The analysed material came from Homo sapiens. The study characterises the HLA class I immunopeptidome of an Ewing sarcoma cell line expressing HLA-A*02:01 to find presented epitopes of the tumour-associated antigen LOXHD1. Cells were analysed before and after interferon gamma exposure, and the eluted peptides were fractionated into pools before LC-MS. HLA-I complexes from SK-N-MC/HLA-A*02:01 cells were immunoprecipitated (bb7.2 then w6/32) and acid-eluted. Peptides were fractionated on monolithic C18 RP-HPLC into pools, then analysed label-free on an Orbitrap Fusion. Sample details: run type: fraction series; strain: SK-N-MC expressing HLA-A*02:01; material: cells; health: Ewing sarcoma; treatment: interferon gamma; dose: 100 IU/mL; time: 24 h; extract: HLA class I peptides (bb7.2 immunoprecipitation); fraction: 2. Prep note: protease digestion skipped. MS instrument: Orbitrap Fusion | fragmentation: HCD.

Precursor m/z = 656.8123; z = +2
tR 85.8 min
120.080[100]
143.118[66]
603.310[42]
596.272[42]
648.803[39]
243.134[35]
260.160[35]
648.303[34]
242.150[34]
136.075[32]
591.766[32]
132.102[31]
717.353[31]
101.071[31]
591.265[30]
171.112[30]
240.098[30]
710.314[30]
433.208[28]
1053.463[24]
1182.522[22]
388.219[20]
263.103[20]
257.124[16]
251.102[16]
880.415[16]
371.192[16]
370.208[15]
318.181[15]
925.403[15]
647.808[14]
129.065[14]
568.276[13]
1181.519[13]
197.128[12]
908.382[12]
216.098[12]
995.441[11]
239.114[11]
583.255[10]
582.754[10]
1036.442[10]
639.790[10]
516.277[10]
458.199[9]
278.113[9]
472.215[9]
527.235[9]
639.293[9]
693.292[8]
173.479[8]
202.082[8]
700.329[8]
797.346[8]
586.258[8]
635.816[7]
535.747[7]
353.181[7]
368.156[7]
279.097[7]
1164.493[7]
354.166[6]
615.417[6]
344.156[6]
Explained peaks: Imm-F at 120.080, a2 at 143.118, y5 at 603.310, b5 at 596.272, p-NH3(2+) M+1 at 648.803, y2-NH3 at 243.134, y2 at 260.160, p-NH3(2+) at 648.303, y2-H2O at 242.150, Imm-Y at 136.075, y1 at 132.102, y6 at 717.353, Imm-Q at 101.071, b2 at 171.112, b6 at 710.314, b4 at 433.208, b9 at 1053.463, y3 at 388.219, internal FD at 263.103, internal QQ at 257.124, internal DY-CO at 251.102, y7 at 880.415, y3-NH3 at 371.192, y3-H2O at 370.208, b3 at 318.181, b8 at 925.403, p-H2O(2+) at 647.808, a5 at 568.276, b10 at 1181.519, b8-NH3 at 908.382, internal SQ at 216.098, y8 at 995.441, b9-NH3 at 1036.442, y4 at 516.277, internal NSQQ at 458.199, internal YN at 278.113, internal SQQQ at 472.215, b6-NH3 at 693.292, internal NS at 202.082, y6-NH3 at 700.329, b7 at 797.346, internal DY at 279.097, b10-NH3 at 1164.493, internal SQQ at 344.156
Interpretation: GLFDYNSQQQL, confident, 99%
Modifications: none
Formula: C58H85N15O20
Monoisotopic mass: 1311.6095 Da
Intensity explained: 79%
Cleavages seen: 9 of 10
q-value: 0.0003
Precursor neutral mass: 1311.610 Da
Residues whose order the peaks leave open: G1-L2